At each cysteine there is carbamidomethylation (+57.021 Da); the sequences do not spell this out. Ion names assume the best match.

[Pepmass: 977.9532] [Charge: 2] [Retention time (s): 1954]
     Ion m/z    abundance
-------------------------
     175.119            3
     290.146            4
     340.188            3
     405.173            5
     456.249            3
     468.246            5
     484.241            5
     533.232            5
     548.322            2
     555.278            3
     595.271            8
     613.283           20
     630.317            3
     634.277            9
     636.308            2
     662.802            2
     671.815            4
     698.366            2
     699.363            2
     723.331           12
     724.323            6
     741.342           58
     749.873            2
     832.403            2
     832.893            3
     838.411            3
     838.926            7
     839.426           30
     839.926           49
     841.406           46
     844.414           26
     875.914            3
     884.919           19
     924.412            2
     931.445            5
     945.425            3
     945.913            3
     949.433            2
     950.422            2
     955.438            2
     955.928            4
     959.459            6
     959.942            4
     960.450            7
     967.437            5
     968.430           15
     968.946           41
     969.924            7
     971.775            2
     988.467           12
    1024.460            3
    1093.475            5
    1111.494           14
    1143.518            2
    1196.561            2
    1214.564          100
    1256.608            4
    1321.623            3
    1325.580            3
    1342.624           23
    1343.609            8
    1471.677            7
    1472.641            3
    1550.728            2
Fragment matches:
y1 175.119
y2 290.146
y3 405.173
y4 533.232
y5 634.277
y7 844.414
y8 931.445
y9 988.467
y11 1214.564
y12 1342.624
y12++ 671.815
y13 1471.677
y15++ 841.406
y16++ 884.919
b5 484.241
b6 613.283
b7 741.342
b9 967.437
b10 1024.460
b11 1111.494
b13 1321.623
b15 1550.728
y11-H2O 1196.561
y15-H2O++ 832.403
y15-NH3++ 832.893
y16-H2O++ 875.914
b6-H2O 595.271
b7-H2O 723.331
b9-H2O 949.433
b11-H2O 1093.475
a5 456.249
precursor-H2O++ 968.946
int PLE 340.188
int PLEQ 468.246
int PLTQD 555.278
Proposed sequence: ADSPLEQPEGSPLTQDDR - 99%
PTMs: none; Molecular formula: C80H127N23O34; Matched intensity: 72%; Cleavages seen: 13 of 17; Precursor neutral mass: 1953.892 Da; Order not shown by the fragments: A1-D2, P4-L5, P8-E9, P12-L13

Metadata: MS2 fragmentation method: HCD. These are synthetic peptides, not a digest.